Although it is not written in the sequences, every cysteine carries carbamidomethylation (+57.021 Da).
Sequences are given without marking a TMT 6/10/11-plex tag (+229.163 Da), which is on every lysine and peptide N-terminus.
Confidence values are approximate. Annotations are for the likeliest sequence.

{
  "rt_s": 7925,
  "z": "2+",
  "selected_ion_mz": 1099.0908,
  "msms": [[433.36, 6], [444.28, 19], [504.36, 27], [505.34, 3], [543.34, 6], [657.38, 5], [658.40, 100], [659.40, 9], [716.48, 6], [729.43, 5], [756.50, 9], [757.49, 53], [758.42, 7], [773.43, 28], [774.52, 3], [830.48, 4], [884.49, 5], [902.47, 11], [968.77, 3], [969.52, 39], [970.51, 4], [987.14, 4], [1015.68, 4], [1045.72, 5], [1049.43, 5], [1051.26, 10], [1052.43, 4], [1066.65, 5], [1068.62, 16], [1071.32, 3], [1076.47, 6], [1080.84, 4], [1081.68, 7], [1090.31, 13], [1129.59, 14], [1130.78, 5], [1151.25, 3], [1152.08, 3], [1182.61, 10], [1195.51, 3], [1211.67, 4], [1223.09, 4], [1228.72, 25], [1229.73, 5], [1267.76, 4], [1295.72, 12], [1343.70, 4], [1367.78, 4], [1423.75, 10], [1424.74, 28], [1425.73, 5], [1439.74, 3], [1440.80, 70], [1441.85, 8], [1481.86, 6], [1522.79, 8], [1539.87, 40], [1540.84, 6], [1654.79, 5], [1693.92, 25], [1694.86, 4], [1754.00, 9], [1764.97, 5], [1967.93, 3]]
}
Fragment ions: none
Call: unidentified
Precursor neutral mass: 2196.167 Da

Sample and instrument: This sample is of Homo sapiens origin. Proteolytic enzyme: trypsin. The peptide ions were fragmented by CID; the mass spectrometer was Orbitrap Fusion. Fragment masses are of low resolution, good to about 0.5 m/z.